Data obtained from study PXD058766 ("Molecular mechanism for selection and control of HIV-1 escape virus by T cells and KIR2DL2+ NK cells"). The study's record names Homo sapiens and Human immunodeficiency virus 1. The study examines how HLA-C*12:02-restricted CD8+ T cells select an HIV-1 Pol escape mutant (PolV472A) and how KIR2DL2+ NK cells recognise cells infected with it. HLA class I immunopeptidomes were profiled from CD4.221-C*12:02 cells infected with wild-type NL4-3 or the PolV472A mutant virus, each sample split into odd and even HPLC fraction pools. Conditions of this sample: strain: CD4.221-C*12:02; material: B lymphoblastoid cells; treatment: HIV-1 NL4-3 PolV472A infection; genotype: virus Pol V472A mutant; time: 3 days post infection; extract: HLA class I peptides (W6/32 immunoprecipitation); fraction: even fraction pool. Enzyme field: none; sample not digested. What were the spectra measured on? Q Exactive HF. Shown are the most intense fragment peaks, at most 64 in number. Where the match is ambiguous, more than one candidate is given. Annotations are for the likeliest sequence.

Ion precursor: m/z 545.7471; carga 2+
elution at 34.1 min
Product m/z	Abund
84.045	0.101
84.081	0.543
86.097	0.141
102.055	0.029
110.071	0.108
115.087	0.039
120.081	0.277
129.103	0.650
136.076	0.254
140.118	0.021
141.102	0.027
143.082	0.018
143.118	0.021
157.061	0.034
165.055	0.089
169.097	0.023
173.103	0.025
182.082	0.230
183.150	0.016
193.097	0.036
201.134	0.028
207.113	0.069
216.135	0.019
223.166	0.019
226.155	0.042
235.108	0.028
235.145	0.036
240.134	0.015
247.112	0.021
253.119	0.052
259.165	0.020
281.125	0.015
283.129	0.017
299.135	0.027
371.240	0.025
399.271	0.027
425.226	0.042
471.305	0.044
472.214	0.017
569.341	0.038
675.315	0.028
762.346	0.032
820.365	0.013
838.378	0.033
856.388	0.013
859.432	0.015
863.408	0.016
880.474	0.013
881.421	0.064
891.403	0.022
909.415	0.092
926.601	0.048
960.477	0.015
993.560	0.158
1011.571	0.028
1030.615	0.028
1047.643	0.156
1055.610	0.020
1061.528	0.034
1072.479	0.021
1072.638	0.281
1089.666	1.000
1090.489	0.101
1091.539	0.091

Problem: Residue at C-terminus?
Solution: Y (tyrosine).

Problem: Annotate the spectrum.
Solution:
84.045  Imm-E-H2O
84.081  Imm-K-NH3
102.055  Imm-E
120.081  Imm-F
136.076  Imm-Y
182.082  y1
207.113  a2
235.108  b2
253.119  y2
472.214  y8^2
820.365  b7-H2O
838.378  b7
856.388  y7
881.421  a8
891.403  b8-H2O
909.415  b8
1090.489  precursor

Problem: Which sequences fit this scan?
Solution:
1. FSKKDCEAY: almost certain

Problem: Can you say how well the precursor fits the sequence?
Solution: With a calculated m/z of 545.7473, the error comes to -0.4 ppm.

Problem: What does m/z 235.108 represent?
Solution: Ion b2 is the peak at m/z 235.108: the first 2 residues (FS), charge 1+.